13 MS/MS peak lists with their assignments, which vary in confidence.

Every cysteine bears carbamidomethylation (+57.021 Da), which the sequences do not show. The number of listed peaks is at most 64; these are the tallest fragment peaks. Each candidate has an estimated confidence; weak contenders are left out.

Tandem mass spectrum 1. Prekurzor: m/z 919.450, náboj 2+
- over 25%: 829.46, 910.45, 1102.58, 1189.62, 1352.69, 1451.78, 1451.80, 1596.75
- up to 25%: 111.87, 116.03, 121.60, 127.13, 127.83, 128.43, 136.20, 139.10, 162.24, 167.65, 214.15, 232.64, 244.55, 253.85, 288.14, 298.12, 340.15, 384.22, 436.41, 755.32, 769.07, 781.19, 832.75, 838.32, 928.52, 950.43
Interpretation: QLDEYSSSVANFLQAR(+10.01)
Estimated probability: 90%
Could also be: none in contention
Peaks accounted for: y(11) at 1189.62; y(14) at 1596.75; parent-H2O++ at 910.45; y(12) at 1352.69; y(7) at 829.46; y(10) at 1102.58; a(2) at 214.15; b(3)-NH3 at 340.15; y(3) at 384.22; y(8) at 928.52

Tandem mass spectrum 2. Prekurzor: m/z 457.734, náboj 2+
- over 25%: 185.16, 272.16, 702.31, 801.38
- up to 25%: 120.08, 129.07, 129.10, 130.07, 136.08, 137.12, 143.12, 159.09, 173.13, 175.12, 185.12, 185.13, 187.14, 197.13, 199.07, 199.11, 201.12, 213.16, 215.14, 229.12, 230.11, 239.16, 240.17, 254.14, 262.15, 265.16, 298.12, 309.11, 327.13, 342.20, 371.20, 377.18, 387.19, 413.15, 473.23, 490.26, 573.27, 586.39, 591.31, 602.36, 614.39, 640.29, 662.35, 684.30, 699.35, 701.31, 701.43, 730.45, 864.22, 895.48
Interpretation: IVEWDSR(+10.01)
Estimated probability: 99%
Could also be: none in contention
Peaks accounted for: y(5) at 702.31; a(2) at 185.16; y(6) at 801.38; y(2) at 272.16; y(4) at 573.27; b(2) at 213.16; y(5)-H2O at 684.30; y(3) at 387.19; y(1) at 185.13; internal VE-CO at 201.12; internal VE at 229.12; b(3) at 342.20; Imm-W at 159.09

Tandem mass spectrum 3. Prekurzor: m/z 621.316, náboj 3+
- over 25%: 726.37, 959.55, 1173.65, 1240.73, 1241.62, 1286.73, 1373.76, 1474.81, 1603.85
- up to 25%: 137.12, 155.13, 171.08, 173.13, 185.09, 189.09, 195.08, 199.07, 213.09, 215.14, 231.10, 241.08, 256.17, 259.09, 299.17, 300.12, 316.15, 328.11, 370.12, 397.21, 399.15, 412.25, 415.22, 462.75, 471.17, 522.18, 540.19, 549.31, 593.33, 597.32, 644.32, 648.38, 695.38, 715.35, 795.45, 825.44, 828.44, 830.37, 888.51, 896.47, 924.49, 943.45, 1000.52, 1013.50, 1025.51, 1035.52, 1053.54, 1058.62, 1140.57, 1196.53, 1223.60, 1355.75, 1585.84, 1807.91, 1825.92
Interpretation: EEETSIDVAGK(+8.01)PNEVTK(+8.01)
Estimated probability: 99%
Could also be: none in contention
Peaks accounted for: y(13) at 1373.76; y(14) at 1474.81; y(11) at 1173.65; y(15) at 1603.85; y(9) at 959.55; y(12) at 1286.73; y(6) at 695.38; y(10) at 1058.62; b(2)-H2O at 241.08; y(15)-H2O at 1585.84; y(8) at 888.51; a(2) at 231.10; y(1)-H2O at 137.12; b(2) at 259.09; b(4)-H2O at 471.17; internal TS at 189.09; b(3)-H2O at 370.12; y(13)-H2O at 1355.75; y(2) at 256.17; internal SID at 316.15; internal SIDV at 415.22; y(1) at 155.13; internal TS-H2O at 171.08

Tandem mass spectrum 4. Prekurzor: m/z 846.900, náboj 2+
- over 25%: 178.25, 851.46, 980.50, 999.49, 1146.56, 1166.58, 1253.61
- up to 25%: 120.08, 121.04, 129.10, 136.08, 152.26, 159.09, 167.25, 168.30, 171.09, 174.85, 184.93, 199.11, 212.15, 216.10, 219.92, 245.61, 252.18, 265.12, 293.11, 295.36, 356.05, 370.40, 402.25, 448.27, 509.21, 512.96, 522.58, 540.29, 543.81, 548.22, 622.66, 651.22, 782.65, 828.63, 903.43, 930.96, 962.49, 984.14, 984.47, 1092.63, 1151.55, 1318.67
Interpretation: EYFSWEGAFQHVGK(+8.01)
Estimated probability: 99%
Could also be: none in contention
Peaks accounted for: y(8) at 851.46; y(11) at 1253.61; y(9) at 980.50; y(10) at 1166.58; b(2) at 293.11; Imm-F at 120.08; y(4) at 448.27; a(2) at 265.12; y(2) at 212.15; y(9)-H2O at 962.49; Imm-W at 159.09; b(4)-H2O at 509.21; Imm-Y at 136.08

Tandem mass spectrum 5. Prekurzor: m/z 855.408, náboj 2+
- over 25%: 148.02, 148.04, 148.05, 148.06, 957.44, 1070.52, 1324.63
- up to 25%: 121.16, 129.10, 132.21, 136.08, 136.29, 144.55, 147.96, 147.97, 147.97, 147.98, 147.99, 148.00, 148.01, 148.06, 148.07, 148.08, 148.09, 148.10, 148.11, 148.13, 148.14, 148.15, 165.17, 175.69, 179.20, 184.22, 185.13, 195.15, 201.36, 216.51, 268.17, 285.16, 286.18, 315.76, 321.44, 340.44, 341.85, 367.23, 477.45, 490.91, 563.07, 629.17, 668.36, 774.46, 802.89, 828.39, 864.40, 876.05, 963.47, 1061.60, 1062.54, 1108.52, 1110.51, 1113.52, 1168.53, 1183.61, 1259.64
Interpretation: FSEYLLECPSAEVR(+10.01)
Estimated probability: 80%
Could also be: something else, 20%
Peaks accounted for: y(9) at 1070.52; y(8) at 957.44; y(7) at 828.39; y(10) at 1183.61; y(6) at 668.36; Imm-Y at 136.08; y(1) at 185.13

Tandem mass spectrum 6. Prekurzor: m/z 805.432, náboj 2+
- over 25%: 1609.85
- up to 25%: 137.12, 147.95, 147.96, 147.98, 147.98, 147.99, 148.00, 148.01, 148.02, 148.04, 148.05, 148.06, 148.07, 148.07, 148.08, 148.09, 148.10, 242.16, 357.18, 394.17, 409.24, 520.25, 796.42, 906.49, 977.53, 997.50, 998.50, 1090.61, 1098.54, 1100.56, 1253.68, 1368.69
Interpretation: R(+10.01)LEPVVSDAIYDSK(+8.01)
Estimated probability: 90%
Could also be: none in contention
Peaks accounted for: parent at 1609.85; b(12) at 1368.69; b(10) at 1090.61; y(2) at 242.16; b(9) at 977.53; b(11) at 1253.68; parent-H2O++ at 796.42; y(1)-H2O at 137.12; y(4) at 520.25; b(8) at 906.49; y(3) at 357.18; b(3) at 409.24

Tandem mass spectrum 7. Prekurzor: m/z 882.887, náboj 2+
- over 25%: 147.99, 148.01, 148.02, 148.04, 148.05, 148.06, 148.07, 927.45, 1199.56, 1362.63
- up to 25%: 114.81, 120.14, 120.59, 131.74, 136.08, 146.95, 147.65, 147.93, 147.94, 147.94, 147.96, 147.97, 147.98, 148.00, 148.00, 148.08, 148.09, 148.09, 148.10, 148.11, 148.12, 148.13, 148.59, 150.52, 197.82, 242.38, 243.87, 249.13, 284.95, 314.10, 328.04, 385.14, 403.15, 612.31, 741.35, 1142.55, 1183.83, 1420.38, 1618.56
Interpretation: EDSAYGSQSVEQEAEK(+8.01)
Estimated probability: 90%
Could also be: none in contention
Peaks accounted for: y(11) at 1199.56; y(12) at 1362.63; y(8) at 927.45; y(6) at 741.35; Imm-Y at 136.08; b(4)-H2O at 385.14; y(5) at 612.31; b(3)-H2O at 314.10; b(4) at 403.15; y(10) at 1142.55

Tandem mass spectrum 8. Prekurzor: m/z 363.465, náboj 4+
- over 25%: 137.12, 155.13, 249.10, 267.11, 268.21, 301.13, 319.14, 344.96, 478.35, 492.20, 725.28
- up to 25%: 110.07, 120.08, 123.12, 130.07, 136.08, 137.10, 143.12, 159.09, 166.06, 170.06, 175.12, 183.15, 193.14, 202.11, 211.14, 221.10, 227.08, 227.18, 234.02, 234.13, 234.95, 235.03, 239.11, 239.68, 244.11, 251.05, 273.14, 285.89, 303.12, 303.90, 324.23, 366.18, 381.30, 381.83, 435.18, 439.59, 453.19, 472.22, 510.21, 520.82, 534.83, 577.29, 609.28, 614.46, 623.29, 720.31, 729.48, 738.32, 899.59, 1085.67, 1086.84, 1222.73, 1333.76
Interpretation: VEHWGLDK(+8.01)PLLK(+8.01)
Estimated probability: 99%
Could also be: none in contention
Peaks accounted for: y(1)-H2O at 137.12; y(4) at 478.35; y(1) at 155.13; y(2) at 268.21; y(11)-H2O at 1333.76; Imm-W at 159.09; y(8) at 899.59; Imm-H at 110.07; y(4)++ at 239.68; internal PLL at 324.23; y(6) at 729.48; y(3) at 381.30; y(10) at 1222.73; b(3) at 366.18; internal EHW-H2O at 435.18; y(9) at 1085.67; b(5) at 609.28; y(5) at 614.46; internal WGLD at 472.22; internal EHWG at 510.21; internal EHW at 453.19; y(9)-NH3++ at 534.83

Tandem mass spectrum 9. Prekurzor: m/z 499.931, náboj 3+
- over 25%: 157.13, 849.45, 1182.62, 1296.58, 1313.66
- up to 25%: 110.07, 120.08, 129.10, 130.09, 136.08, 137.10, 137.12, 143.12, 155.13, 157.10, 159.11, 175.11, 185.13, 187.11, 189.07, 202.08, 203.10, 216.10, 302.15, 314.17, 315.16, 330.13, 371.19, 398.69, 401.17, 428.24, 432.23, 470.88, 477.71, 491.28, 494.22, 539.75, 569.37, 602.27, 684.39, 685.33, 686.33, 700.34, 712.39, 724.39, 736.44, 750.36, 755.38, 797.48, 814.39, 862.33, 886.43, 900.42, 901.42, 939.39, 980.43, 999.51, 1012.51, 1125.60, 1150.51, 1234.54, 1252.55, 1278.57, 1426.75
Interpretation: ALMGLYHGQVLCK(+8.01)
Estimated probability: 99%
Could also be: none in contention
Peaks accounted for: y(11) at 1313.66; y(10) at 1182.62; a(2) at 157.13; y(7) at 849.45; y(6) at 712.39; y(8) at 1012.51; b(2) at 185.13; y(2) at 315.16; Imm-Y at 136.08; y(9) at 1125.60; y(12) at 1426.75; y(1) at 155.13; y(1)-H2O at 137.12; Imm-H at 110.07; internal MG at 189.07; internal LMG at 302.15; y(3) at 428.24

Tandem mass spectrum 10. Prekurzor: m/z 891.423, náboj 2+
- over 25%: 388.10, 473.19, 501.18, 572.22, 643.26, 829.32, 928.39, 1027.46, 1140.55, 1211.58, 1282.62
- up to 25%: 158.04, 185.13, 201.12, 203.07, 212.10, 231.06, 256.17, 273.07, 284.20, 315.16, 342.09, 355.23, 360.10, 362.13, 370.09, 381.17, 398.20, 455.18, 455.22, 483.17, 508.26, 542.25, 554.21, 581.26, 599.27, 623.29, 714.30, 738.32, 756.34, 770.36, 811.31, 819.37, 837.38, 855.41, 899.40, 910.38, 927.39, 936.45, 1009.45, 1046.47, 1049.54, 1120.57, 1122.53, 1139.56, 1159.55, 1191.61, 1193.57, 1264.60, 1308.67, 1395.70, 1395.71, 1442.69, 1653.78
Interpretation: GAPNPWLFEEPEETR(+10.01)
Estimated probability: 60%
Could also be: something else, 40%
Peaks accounted for: y(11) at 1442.69; y(8) at 1046.47; y(9) at 1159.55; y(13) at 1653.78; y(7) at 899.40; b(6) at 623.29; y(1) at 185.13; y(3)-NH3 at 398.20; y(6) at 770.36

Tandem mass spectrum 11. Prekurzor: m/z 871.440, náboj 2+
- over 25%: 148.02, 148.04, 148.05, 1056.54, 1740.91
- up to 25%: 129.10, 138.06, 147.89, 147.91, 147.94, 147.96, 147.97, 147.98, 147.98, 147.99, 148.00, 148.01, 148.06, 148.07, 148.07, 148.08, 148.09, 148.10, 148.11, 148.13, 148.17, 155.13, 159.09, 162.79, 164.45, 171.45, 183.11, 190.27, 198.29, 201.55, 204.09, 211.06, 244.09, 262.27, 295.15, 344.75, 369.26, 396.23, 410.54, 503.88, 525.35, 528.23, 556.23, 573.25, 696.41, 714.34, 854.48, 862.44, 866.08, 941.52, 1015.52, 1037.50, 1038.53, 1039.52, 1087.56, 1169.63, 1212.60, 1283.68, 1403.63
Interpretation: LSEENIDSSAGNGVLTK(+8.01)
Estimated probability: 99%
Could also be: none in contention
Peaks accounted for: y(11) at 1056.54; y(10) at 941.52; y(12) at 1169.63; y(13) at 1283.68; y(7) at 696.41; y(3) at 369.26; y(9) at 854.48; b(5) at 573.25; y(11)-NH3 at 1039.52; parent-H2O++ at 862.44; y(1) at 155.13; b(5)-NH3 at 556.23; y(5) at 525.35; y(11)-H2O at 1038.53; b(2)-H2O at 183.11

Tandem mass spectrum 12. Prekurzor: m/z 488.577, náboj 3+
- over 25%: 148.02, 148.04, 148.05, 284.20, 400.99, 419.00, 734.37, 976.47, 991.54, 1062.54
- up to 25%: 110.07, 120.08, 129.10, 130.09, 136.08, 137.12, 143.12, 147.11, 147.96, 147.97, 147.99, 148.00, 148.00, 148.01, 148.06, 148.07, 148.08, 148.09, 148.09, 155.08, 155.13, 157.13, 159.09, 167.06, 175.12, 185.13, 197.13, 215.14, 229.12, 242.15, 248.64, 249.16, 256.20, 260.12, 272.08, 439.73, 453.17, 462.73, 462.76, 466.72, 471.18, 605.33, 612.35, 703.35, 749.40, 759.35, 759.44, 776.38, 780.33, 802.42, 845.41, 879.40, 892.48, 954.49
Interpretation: EAAYHPEVAPDVR(+10.01)
Estimated probability: 55%
Could also be: something else, 45%
Peaks accounted for: y(2) at 284.20; b(7)-H2O at 780.33; b(8)-H2O at 879.40; Imm-Y at 136.08; y(1) at 185.13; y(4)++ at 248.64; Imm-H at 110.07; y(8) at 892.48

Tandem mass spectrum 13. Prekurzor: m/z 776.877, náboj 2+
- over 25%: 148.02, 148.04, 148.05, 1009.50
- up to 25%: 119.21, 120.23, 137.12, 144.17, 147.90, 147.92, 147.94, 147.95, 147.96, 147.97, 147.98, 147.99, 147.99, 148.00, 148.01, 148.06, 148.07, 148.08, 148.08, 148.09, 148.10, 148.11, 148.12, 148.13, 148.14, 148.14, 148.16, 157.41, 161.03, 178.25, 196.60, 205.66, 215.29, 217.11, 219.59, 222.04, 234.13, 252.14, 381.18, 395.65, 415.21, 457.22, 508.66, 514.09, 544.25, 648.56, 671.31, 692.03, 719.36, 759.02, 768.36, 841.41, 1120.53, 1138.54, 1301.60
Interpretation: DK(+8.01)YEPAAVSEQGDK(+8.01)
Estimated probability: 90%
Could also be: none in contention
Peaks accounted for: y(10) at 1009.50; y(12) at 1301.60; b(2) at 252.14; b(4) at 544.25; y(11) at 1138.54; b(2)-H2O at 234.13; y(1)-H2O at 137.12; y(11)-H2O at 1120.53; y(6) at 671.31; b(3) at 415.21; parent-NH3++ at 768.36; y(8) at 841.41; y(13)++ at 719.36

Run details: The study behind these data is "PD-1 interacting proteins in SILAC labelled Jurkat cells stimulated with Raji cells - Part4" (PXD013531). Species of origin: Homo sapiens. The protease used was trypsin. Data were collected on Orbitrap Fusion Lumos. Multiply charged fragments may be listed at their singly charged m/z, since the data were charge-deconvoluted.